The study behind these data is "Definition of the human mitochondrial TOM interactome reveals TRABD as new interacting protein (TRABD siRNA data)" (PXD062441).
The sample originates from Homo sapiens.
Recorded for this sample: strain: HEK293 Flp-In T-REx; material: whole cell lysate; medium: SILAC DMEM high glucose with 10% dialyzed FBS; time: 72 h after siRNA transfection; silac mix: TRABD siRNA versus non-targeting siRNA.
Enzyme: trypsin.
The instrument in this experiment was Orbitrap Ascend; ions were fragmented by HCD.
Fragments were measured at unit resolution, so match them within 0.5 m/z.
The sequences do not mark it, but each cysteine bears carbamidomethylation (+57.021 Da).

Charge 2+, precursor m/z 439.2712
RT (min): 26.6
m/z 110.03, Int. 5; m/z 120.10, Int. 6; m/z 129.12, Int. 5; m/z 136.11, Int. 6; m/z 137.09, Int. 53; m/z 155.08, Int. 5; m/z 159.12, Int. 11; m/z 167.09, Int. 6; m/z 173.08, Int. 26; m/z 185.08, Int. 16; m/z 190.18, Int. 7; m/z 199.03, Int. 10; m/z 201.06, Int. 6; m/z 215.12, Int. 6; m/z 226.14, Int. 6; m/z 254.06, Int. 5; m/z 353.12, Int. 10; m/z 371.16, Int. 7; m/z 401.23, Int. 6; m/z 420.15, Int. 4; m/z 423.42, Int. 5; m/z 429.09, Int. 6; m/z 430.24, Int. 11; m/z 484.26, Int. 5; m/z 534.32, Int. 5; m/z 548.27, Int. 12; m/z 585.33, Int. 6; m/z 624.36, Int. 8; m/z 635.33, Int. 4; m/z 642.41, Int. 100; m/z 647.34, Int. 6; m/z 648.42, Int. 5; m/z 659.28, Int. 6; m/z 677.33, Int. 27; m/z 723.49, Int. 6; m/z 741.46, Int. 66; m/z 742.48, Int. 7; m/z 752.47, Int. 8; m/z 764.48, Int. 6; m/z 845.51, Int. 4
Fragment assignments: immonium W at 159.12 | y1-H2O at 167.09 | y1 at 185.08 | y2-H2O at 353.12 | y2 at 371.16 | precursor-H2O 2+ at 430.24 | y3 at 484.26 | y4 at 585.33 | y5-H2O at 624.36 | y5 at 642.41 | y6-H2O at 723.49 | y6 at 741.46 | y6 isotope at 742.48
Leading candidate: K(+8.01)VGTLWR(+10.01) (confident)
Modifications: a heavy SILAC label on K1 and a heavy SILAC label on R7
Theoretical neutral mass: 876.5300 Da
Precursor error: -2.5 ppm
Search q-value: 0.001
Protein: Eukaryotic translation initiation factor 4 gamma 1 (EIF4G1, Q04637)
Location: 1391-1397
Organism: Homo sapiens
Measured neutral mass: 876.528 Da
Residues the ladder does not order: none